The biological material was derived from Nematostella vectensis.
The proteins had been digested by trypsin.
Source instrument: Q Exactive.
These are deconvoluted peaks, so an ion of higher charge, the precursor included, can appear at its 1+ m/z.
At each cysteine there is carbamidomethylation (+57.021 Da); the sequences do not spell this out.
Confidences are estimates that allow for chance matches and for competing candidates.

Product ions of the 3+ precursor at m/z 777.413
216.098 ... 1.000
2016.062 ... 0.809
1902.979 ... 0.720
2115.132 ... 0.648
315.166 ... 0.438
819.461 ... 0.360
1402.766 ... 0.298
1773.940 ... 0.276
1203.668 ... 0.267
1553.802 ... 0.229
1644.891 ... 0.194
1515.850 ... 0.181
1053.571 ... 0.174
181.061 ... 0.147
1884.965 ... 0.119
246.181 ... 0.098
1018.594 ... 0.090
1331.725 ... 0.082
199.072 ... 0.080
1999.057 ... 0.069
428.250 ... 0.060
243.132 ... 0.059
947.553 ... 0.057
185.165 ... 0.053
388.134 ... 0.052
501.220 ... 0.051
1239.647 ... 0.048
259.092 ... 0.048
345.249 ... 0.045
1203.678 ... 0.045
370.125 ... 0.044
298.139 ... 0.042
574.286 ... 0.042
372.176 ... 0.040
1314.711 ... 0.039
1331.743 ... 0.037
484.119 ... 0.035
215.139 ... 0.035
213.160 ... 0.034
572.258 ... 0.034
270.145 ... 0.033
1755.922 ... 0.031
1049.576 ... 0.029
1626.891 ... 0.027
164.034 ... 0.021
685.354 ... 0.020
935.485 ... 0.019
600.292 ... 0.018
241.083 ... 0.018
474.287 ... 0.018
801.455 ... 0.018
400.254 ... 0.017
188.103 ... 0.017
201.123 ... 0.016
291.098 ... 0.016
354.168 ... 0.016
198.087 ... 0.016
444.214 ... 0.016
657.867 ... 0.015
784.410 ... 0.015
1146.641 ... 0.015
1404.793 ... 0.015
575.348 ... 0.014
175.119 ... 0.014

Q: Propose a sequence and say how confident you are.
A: SQVIEEELAQGQAKPFTEVVK, near certain, 99%

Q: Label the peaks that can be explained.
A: y2 +VK 246.181, y3 +V 345.249, y4 +E 474.287, y7 +PFT 819.461, y8 +K 947.553, y9 +A 1018.594, y10 +Q 1146.641, y11 +G 1203.678, y12 +Q 1331.725, y13 +A 1402.766, y14 +L 1515.850, y15 +E 1644.891, y16 +E 1773.940, y17 +E 1902.979, y18 +I 2016.062, y19 +V 2115.132, b2 +SQ 216.098, b3 +V 315.166, b4 +I 428.250, y7-H2O 801.455, y12-NH3 1314.711, y15-H2O 1626.891, y17-H2O 1884.965, b2-H2O 198.087, b2-NH3 199.072, b3-NH3 298.139, a2 188.103, a4 400.254, VI-CO internal 185.165, VI internal 213.160, IE-CO internal 215.139, EE-H2O internal 241.083, IE internal 243.132, EE internal 259.092, IEE-H2O internal 354.168, EEE-H2O internal 370.125, IEE internal 372.176, EEE internal 388.134, IEEE internal 501.220, PFTEV internal 574.286

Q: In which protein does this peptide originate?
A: alanine transaminase (NEMVEDRAFT_v1g235651, A7SLG7), residues 39 to 59.

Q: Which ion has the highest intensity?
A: The peak at m/z 216.098 comes from b2, that is, the first 2 residues (SQ), charge 1+.

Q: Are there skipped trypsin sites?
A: No, none.